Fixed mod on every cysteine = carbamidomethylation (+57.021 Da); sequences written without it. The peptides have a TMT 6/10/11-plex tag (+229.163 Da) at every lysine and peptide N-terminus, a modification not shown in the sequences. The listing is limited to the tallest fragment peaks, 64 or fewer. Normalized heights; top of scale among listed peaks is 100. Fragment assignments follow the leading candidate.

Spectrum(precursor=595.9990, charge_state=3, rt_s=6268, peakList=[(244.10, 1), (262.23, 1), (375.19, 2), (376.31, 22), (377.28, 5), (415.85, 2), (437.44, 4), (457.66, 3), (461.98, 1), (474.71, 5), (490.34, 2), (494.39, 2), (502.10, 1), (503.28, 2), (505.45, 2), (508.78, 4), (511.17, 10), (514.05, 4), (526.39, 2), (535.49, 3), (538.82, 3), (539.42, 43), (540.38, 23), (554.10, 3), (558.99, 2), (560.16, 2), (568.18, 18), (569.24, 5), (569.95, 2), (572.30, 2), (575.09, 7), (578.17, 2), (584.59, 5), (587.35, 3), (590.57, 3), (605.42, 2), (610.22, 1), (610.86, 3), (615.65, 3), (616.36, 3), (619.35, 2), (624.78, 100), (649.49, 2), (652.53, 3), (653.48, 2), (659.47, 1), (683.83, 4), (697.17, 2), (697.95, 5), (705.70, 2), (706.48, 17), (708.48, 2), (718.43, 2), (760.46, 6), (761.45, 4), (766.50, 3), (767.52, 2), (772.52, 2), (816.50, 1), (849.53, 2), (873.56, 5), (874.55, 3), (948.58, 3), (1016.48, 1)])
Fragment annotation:
m/z 376.31: y_1 +K
m/z 539.42: y_2 +Y
m/z 652.53: y_3 +L
m/z 766.50: y_4 +N
m/z 514.05: y_6(2+) +LM[Oxidation]
m/z 760.46: b_5
m/z 873.56: b_6 +L
m/z 437.44: b_6(2+)
m/z 511.17: b_7(2+) +M[Oxidation]
m/z 568.18: b_8(2+) +N
m/z 624.78: b_9(2+) +L
m/z 377.28: y_1 13C
m/z 767.52: y_4 13C
m/z 874.55: b_6 13C
Top candidate: SQDTVLM[Oxidation]NLYK
Est. probability: 0.99
Could also be: -
Modifications: oxidation on M7
Precursor error: +0.2 ppm
Intensity explained: 58%
Cleavages seen: 6 of 10
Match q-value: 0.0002
Observed mass: 1784.975 Da

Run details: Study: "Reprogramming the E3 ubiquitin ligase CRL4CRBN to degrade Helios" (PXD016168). Taxon: Homo sapiens. Sample details: run type: fraction series; strain: Jurkat; material: cells; health: T-cell acute lymphoblastic leukemia cell line; time: 4 hours; tmt channels: vehicle (DMSO) x3, ALV1 1 µM, ALV2 1 µM; fraction: 11. The protease used was trypsin. These are CID spectra acquired on Orbitrap Fusion Lumos. The fragment scans are low resolution (about ±0.5 m/z).